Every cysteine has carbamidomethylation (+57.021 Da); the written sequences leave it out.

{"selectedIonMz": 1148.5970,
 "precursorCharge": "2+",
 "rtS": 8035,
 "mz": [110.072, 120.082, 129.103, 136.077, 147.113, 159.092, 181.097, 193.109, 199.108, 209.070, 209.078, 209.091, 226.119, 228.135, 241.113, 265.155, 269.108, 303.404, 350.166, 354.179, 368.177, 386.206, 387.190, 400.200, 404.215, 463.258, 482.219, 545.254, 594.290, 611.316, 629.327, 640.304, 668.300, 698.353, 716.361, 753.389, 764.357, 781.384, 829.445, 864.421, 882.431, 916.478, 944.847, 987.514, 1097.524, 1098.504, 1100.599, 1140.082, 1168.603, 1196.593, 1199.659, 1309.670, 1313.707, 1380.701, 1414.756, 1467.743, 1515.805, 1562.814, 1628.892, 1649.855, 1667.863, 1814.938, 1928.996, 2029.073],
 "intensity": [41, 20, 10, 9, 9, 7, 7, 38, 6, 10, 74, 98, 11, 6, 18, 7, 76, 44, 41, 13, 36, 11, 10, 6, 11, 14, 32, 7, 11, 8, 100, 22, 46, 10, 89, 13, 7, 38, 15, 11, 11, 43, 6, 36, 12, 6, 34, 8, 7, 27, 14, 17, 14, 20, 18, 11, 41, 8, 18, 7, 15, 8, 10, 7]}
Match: HMVNWITTNVLASISPQQEK
Confidence: firm
PTMs: none
Molecular formula: C101H162N28O31S
Theoretical neutral mass: 2295.1682 Da
Error: +4.9 ppm
Bond coverage: 16 of 19
Organism: Drosophila melanogaster
Neutral mass: 2295.179 Da
Stretches of unproven order: H1-M2, P16-Q17, Q18-E19
Ions assigned: imm(H) (110.072), y1-H2O (129.103), y1 (147.113), imm(W) (159.092), internal PQ (226.119), a2 (241.113), b2 (269.108), b3-H2O (350.166), internal PQQ (354.179), b3 (368.177), y3-H2O (386.206), y3-NH3 (387.190), internal VNW (400.200), y3 (404.215), b4 (482.219), y5-H2O (611.316), y5 (629.327), a5 (640.304), b5 (668.300), y6-H2O (698.353), y6 (716.361), a6 (753.389), b6-NH3 (764.357), b6 (781.384), y7 (829.445), b7-H2O (864.421), b7 (882.431), y8 (916.478), y9 (987.514), b9 (1097.524), y10 (1100.599), prec-NH3++ (1140.082), a10 (1168.603), b10 (1196.593), y11 (1199.659), b11 (1309.670), y12 (1313.707), y13 (1414.756), b13 (1467.743), y14 (1515.805), b14-H2O (1562.814), y15 (1628.892), b15-H2O (1649.855), b15 (1667.863)

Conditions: The sample was taken from Drosophila melanogaster. Digestion protease: trypsin. Fragmentation: HCD.